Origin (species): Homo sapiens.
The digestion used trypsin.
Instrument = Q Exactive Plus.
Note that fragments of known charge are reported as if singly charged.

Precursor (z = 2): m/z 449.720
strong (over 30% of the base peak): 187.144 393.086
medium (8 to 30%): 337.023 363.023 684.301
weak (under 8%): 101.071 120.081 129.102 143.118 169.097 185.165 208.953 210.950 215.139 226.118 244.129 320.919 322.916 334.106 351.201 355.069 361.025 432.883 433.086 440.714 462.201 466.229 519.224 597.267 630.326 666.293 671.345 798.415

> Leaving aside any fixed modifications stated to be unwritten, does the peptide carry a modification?
No reportable modification.

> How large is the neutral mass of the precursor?
Take the m/z, subtract 1.00728, multiply what remains by 2, and you get 897.425 Da.

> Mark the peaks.
- imm. F, 120.08
- a2, 187.14
- b2, 215.14
- internal SMD, 334.11
- y3, 351.20
- parent-H2O²⁺, 440.71
- internal SMDK, 462.20
- y4, 466.23
- y5, 597.27
- y6-H2O, 666.29
- y6, 684.30

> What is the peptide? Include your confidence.
TLSMDKGF
Match confidence: secure, 99%

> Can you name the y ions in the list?
y3, y4, y5 and y6.

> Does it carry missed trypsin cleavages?
Missed after K6; count 1.